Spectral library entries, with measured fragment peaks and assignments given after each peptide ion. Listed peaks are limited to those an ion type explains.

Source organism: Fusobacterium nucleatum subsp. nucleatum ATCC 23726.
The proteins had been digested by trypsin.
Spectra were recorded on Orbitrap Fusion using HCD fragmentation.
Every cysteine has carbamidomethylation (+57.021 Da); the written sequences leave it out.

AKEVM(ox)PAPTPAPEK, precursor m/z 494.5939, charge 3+
739.410 | 918 (y7)
721.396 | 203 (y7-H2O)
642.355 | 108 (y6)
575.297 | 706 (b5)
541.308 | 850 (y5)
511.295 | 185 (b5-CH4SO)
504.260 | 158 (int. KEVM(ox))
444.255 | 114 (y4)
428.255 | 171 (b4)
395.201 | 80 (int. PAPE)
373.214 | 1000 (y3)
367.204 | 185 (int. PAPT)
355.205 | 109 (y3-H2O)
336.679 | 252 (b6++)
288.152 | 287 (b5++)
245.101 | 79 (int. M(ox)P)
227.106 | 142 (int. PE)
199.111 | 215 (int. PT)
171.116 | 85 (int. PT-CO)
169.099 | 100 (int. PA)
147.114 | 211 (y1)
141.104 | 103 (int. PA-CO)
129.104 | 181 (y1-H2O)
Confidence: 0.99